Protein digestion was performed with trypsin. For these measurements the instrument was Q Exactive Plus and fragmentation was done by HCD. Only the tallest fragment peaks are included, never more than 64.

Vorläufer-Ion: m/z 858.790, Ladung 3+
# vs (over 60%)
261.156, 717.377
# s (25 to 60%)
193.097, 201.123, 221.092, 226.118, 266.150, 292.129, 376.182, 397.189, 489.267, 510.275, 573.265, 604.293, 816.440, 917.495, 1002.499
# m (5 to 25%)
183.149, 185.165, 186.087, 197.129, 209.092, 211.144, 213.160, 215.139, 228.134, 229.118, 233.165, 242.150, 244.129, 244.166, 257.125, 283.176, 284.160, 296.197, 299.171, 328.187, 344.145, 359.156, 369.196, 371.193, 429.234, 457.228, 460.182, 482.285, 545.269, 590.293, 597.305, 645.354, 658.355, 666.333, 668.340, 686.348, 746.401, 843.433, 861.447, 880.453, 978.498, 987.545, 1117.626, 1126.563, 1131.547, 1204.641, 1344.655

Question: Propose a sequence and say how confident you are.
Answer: GYAANLLGTPPAMLSSLTVIDIDNK
Confidence in the match: 99%

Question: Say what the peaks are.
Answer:
185.165 internal VI-CO
186.087 internal AN
193.097 a2+
197.129 internal LT-H2O
201.123 internal LS
213.160 internal VI
215.139 internal LT
221.092 b2+
228.134 internal NL
229.118 internal ID
244.129 y2-NH3+
257.125 internal AAN
261.156 y2+
266.150 internal PPA
292.129 b3+
299.171 internal ANL
328.187 internal VID
344.145 internal DID
359.156 y3-NH3+
376.182 y3+
397.189 internal PPAM
429.234 internal TVID
457.228 internal IDID
460.182 b5-NH3+
489.267 y4+
510.275 internal PPAML
573.265 b6-NH3+
590.293 b6+
597.305 internal PPAMLS
604.293 y5+
686.348 b7-NH3+
717.377 y6+
816.440 y7+
843.433 b9-H2O+
861.447 b9+
917.495 y8+
1204.641 y11+